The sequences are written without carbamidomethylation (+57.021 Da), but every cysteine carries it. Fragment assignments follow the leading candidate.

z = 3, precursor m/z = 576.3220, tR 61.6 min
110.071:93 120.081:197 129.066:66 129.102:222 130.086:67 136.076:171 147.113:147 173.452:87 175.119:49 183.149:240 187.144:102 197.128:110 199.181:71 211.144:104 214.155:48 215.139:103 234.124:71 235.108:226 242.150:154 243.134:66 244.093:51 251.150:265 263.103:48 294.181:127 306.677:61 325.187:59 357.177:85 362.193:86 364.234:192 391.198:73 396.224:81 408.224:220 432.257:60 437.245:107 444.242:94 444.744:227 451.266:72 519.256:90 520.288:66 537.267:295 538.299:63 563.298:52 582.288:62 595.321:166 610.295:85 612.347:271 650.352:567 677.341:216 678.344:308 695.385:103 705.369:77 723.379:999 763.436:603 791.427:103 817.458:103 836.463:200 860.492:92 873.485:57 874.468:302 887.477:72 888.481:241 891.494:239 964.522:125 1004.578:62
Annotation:
- Imm-H, 110.071
- Imm-F, 120.081
- y1-H2O, 129.102
- y1-NH3, 130.086
- y1, 147.113
- QI-CO internal, 214.155
- LE-CO internal, 215.139
- QI internal, 242.150
- LE internal, 243.134
- EN internal, 244.093
- b2, 251.150
- y2, 294.181
- LEN internal, 357.177
- b7^2, 362.193
- b3, 364.234
- y3-NH3, 391.198
- y3, 408.224
- y7-H2O^2, 437.245
- b4, 451.266
- y4-H2O, 519.256
- b5-H2O, 520.288
- y4, 537.267
- b5, 538.299
- b6, 595.321
- y5, 650.352
- a7, 695.385
- b7-H2O, 705.369
- b7, 723.379
- y6, 763.436
- b8, 836.463
- y7-H2O, 873.485
- y7-NH3, 874.468
- y7, 891.494
- b9, 964.522
- y8, 1004.578
Peptide: LHLSSGQIQLLENFK - 99%
PTMs: none
Chemical formula: C78H127N21O23
Precursor error: +1.6 ppm
Matched intensity: 64%
Backbone bonds with an ion: 13 of 14
From protein: Capsule polysaccharide biosynthesis protein (SMUL_2545, A0AA86AQ25)
Species: Sulfurospirillum multivorans
Residues the ladder does not order: L1-H2
Probably mixed in: DFPINMVTGR, 2+, precursor 575.29. Ions: y1 175.119, b2 263.103, y4 432.257, y5 563.298, y6 677.341, y8 887.477

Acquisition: The study's record names Sulfurospirillum multivorans and Sulfurospirillum cavolei NBRC 109482. Conditions of this sample: material: cells; extract: crude extract, short SDS gel cleanup. The peptides come from proteins digested with trypsin. Peptides were fragmented with HCD and the spectra were recorded on Orbitrap Fusion.